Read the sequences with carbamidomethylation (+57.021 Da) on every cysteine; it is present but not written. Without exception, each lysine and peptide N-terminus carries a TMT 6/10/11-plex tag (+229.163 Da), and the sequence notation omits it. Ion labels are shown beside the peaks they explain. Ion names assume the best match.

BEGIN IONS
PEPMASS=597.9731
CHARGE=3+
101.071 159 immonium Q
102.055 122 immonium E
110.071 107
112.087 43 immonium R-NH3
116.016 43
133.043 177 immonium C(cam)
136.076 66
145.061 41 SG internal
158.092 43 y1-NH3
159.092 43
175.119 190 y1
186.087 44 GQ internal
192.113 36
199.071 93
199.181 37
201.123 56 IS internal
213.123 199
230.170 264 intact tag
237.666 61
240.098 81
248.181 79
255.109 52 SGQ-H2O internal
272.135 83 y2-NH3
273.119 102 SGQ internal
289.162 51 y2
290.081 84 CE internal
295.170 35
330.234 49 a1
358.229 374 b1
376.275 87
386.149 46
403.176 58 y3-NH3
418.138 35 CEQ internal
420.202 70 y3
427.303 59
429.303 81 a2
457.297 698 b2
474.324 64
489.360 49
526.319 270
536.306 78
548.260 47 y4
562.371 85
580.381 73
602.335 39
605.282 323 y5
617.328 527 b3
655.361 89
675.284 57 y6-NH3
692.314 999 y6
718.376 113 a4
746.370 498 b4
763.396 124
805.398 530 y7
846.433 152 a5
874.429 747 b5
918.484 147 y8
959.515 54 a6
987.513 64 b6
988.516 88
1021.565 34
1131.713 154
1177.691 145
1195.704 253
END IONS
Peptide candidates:
1. QVCEQLISGQMNR (99%)
Modified residues: only the fixed ones | Elemental formula: C70[13C]4H127N22[15N]O24S2 | Calculated mass: 1790.8970 Da | Error: +0.2 ppm | Matched intensity: 73% | Backbone bonds with an ion: 12 of 12 | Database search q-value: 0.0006 | Neutral mass: 1790.897 Da | Residues the ladder does not order: none

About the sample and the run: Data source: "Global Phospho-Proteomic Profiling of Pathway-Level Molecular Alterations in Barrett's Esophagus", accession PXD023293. The sample was prepared from Homo sapiens. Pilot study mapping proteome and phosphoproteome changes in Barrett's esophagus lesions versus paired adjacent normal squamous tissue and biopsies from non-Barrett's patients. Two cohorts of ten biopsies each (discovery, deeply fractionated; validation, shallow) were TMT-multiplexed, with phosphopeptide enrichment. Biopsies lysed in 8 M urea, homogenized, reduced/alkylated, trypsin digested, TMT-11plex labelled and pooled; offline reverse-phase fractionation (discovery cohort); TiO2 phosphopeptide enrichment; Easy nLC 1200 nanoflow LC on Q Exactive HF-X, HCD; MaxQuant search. Sample conditions: material: esophageal biopsy; multiplexed: Barrett's esophagus, paired adjacent normal and non-Barrett's control biopsies. The proteins were cleaved with trypsin. Data were collected on Q Exactive HF-X. Note that fragments of known charge are reported as if singly charged.